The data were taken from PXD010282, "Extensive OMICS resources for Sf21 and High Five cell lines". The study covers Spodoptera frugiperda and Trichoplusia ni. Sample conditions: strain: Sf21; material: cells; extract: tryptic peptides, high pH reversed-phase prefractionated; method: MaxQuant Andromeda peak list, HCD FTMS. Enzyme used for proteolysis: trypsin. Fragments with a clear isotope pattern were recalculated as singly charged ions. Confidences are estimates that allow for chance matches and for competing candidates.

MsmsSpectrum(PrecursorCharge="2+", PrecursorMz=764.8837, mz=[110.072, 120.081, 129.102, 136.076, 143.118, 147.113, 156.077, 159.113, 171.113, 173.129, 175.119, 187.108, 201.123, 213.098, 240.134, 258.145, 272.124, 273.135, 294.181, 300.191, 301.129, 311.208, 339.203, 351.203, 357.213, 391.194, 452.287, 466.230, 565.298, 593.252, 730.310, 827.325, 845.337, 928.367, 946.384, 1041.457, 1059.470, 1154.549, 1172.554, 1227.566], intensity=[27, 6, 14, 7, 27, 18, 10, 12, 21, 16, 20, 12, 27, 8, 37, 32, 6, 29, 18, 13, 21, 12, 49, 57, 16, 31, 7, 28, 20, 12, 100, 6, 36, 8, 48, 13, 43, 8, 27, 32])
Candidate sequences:
* GISVILTN(+0.98)HSDSER, probability 99%
Modified residues: deamidation on N8
Molecular formula: C63H105N19O25
Monoisotopic mass: 1527.7529 Da
Explained intensity: 69%
Backbone bonds with an ion: 10 of 13
Measured neutral mass: 1527.753 Da
Order taken from the database: G1-I2, S10-D11, S12-E13
Explained peaks: H immonium (110.072), a2 (143.118), int SV-28 (159.113), b2 (171.113), int IS-28 (173.129), y1 (175.119), int SV (187.108), int IS (201.123), b3-18 (240.134), b3 (258.145), int ISV (300.191), b4-18 (339.203), b4 (357.213), y3 (391.194), b5-18 (452.287), y5 (593.252), y6 (730.310), y7-18 (827.325), y7 (845.337), y8-18 (928.367), y8 (946.384), y9-18 (1041.457), y9 (1059.470), y10-18 (1154.549), y10 (1172.554)